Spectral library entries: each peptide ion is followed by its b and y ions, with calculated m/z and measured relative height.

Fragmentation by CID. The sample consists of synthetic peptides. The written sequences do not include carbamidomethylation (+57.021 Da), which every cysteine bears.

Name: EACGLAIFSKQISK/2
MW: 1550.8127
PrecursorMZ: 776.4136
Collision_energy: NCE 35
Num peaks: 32
234.145 9 y2
347.229 9 y3
361.118 3 b3
418.139 3 b4
419.245 2 y7++
475.287 14 y4
511.306 4 y9++
531.223 9 b5
539.273 2 b10++
567.848 3 y10++
596.358 9 y11++
602.260 22 b6
603.303 23 b11++
603.382 23 y5
676.374 69 y12++
690.414 41 y6
703.361 8 b13++
711.892 43 y13++
715.344 20 b7
837.483 100 y7
862.413 8 b8
949.445 9 b9
950.567 70 y8
1021.604 91 y9
1077.540 6 b10
1134.688 9 y10
1191.710 21 y11
1205.598 10 b11
1318.682 32 b12
1351.740 6 y12
1405.714 10 b13
1422.777 5 y13

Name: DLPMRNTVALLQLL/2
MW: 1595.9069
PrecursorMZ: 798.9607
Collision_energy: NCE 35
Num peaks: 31
229.118 3 b2
245.186 2 y2
326.171 5 b3
373.245 2 y3
414.705 1 b7++
457.212 13 b4
464.239 3 b8++
486.329 4 y4
556.300 6 b10++
599.413 6 y5
613.313 6 b5
636.379 11 y11++
670.450 11 y6
676.871 27 b12++
684.905 19 y12++
727.356 11 b6
733.413 100 b13++
741.447 54 y13++
769.518 16 y7
828.403 2 b7
870.566 2 y8
927.472 4 b8
984.609 7 y9
998.509 4 b9
1111.593 3 b10
1140.710 2 y10
1224.677 4 b11
1271.750 1 y11
1352.735 5 b12
1368.803 3 y12
1465.820 1 b13

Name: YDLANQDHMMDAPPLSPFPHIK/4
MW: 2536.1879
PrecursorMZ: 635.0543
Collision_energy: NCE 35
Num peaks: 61
199.132 3 y3++
214.464 1 y5+++
246.815 3 y6+++
247.658 1 y4++
260.197 4 y2
275.825 3 y7+++
279.098 17 b2
313.520 1 y8+++
321.192 2 y5++
345.871 2 y9+++
369.719 40 y6++
378.222 1 y10+++
392.182 6 b3
397.256 3 y3
413.235 30 y7++
440.243 3 y12+++
463.219 8 b4
469.777 4 y8++
479.207 6 b8++
483.923 6 y13+++
494.309 21 y4
518.303 6 y9++
527.604 6 y14+++
566.829 34 y10++
573.290 15 y15+++
577.262 8 b5
602.348 21 y11++
610.247 21 b10++
611.632 20 y16+++
641.377 6 y5
654.318 3 y17+++
659.861 9 y12++
667.761 7 b11++
692.333 31 y18+++
703.279 63 b12++
705.320 6 b6
725.382 5 y13++
738.430 72 y6
751.806 32 b13++
753.706 100 y20+++
800.332 12 b14++
820.347 5 b7
825.462 31 y7
856.874 41 b15++
859.431 29 y15++
900.390 27 b16++
938.546 3 y8
948.916 1 b17++
957.406 2 b8
980.974 1 y17++
1022.451 2 b18++
1035.599 9 y9
1070.977 4 b19++
1073.514 2 y19++
1088.447 1 b9
1132.651 1 y10
1139.506 1 b20++
1187.570 1 y21++
1196.048 1 b21++
1334.514 1 b11
1405.551 4 b12

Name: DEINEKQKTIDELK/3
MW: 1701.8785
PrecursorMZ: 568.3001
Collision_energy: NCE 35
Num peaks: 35
195.123 1 y3++
245.077 24 b2
260.197 32 y2
309.179 1 y5++
358.161 7 b3
365.174 1 b6++
389.239 10 y3
423.750 3 y7++
429.204 1 b7++
472.204 3 b4
493.251 3 b8++
504.266 11 y4
543.775 8 b9++
551.827 15 y9++
600.317 9 b10++
601.246 10 b5
616.348 5 y10++
617.350 17 y5
657.830 18 b11++
673.370 41 y11++
718.398 22 y6
722.352 45 b12++
729.912 100 y12++
778.894 6 b13++
794.433 2 y13++
846.493 3 y7
857.400 6 b7
974.552 2 y8
985.495 3 b8
1086.543 7 b9
1102.647 1 y9
1199.627 3 b10
1231.689 1 y10
1314.654 1 b11
1443.696 1 b12

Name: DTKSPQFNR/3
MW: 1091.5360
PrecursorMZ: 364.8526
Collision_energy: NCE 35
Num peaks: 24
145.085 3 y2++
173.092 1 b3++
175.119 4 y1
216.608 1 b4++
217.082 45 b2
218.619 13 y3++
265.134 2 b5++
282.648 1 y4++
289.162 8 y2
329.164 40 b6++
331.174 3 y5++
345.177 3 b3
374.690 4 y6++
402.698 3 b7++
432.209 2 b4
436.230 60 y3
438.738 100 y7++
459.719 1 b8++
489.262 4 y8++
529.262 2 b5
564.289 1 y4
657.320 2 b6
661.342 1 y5
748.374 1 y6

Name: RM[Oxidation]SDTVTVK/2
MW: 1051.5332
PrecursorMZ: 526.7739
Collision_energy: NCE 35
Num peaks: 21
246.181 29 y2
274.176 2 y5++
304.129 11 b5++
304.144 11 b2
347.229 22 y3
353.663 6 b6++
375.206 3 y7++
391.176 3 b3
404.187 31 b7++
446.297 11 y4
448.723 40 y8++
453.721 10 b8++
506.203 100 b4
547.345 92 y5
607.250 22 b5
662.372 10 y6
706.319 43 b6
749.404 4 y7
807.367 66 b7
896.439 9 y8
906.435 95 b8

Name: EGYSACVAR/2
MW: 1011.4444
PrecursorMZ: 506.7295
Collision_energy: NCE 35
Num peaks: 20
175.119 33 y1
187.071 6 b2
246.156 100 y2
253.131 1 y4++
288.650 2 y5++
332.166 34 y6++
345.224 61 y3
350.135 11 b3
413.697 42 y7++
437.167 5 b4
442.208 2 y8++
505.255 1 y4
508.204 1 b5
576.292 83 y5
663.324 75 y6
668.234 2 b6
767.303 4 b7
826.388 8 y7
838.340 5 b8
883.409 1 y8